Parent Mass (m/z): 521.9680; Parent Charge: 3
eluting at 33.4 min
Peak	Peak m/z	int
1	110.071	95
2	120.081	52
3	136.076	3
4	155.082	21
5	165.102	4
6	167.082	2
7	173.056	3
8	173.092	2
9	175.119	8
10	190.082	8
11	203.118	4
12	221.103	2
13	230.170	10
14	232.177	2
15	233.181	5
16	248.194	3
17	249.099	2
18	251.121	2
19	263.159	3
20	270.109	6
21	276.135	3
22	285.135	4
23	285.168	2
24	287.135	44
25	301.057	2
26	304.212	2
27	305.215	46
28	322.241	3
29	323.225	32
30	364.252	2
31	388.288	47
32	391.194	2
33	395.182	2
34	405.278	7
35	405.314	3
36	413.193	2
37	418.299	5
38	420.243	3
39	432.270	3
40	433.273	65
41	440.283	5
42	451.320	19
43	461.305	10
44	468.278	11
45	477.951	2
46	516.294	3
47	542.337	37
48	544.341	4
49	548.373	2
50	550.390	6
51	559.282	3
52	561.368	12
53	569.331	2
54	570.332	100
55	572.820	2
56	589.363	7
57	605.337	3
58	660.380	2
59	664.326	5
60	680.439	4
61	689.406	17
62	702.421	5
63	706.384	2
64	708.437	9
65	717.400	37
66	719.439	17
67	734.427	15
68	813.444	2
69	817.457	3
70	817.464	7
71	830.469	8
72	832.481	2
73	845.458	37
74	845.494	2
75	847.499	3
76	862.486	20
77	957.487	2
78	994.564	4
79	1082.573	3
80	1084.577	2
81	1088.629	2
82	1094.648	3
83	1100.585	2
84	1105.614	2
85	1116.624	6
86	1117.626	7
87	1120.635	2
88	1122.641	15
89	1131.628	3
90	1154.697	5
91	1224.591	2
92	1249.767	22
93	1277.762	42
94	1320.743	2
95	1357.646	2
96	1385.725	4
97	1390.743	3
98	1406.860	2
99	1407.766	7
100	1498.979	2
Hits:
1. [TMTpro]-QHFQK[TMTpro]PGN (confidence 99%)
Mods: a TMTpro tag on the N-terminus and a TMTpro tag on K5
Molecular formula: C58[13C]14H112N16[15N]4O18
Calculated mass: 1562.8815 Da
Error: +0.5 ppm
Matched intensity: 66%
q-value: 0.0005
Species: Rattus norvegicus
Peptide ends: one end was not made by the enzyme
Interpreted peaks: 190.082: y2, 287.135: y3, 719.439: y4, 847.499: y5, 994.564: y6, 1131.628: y7, 433.273: b1, 570.332: b2, 717.400: b3, 845.458: b4, 1277.762: b5, 173.056: y2-NH3, 270.109: y3-NH3, 830.469: y5-NH3, 405.278: a1, 542.337: a2, 689.406: a3, 817.464: a4, 1249.767: a5, 516.294: precursor-NH3+++, 155.082: internal-PG, 276.135: internal-FQ, 285.135: internal-HF, 413.193: internal-HFQ, 561.368: internal-QK[TMTpro], 708.437: internal-FQK[TMTpro], 845.494: internal-HFQK[TMTpro], 110.071: immonium H, 120.081: immonium F, 305.215: cleaved tag

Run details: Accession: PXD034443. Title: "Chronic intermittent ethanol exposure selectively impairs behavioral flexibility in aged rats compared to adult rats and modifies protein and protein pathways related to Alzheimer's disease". The sample was sourced from Rattus norvegicus. Sample conditions: material: hippocampus; time: young adult (8 weeks old at start); tmt mix: ethanol gavage and water gavage rats; fraction: 10. The sample was digested using trypsin. The measurements were made on Q Exactive HF.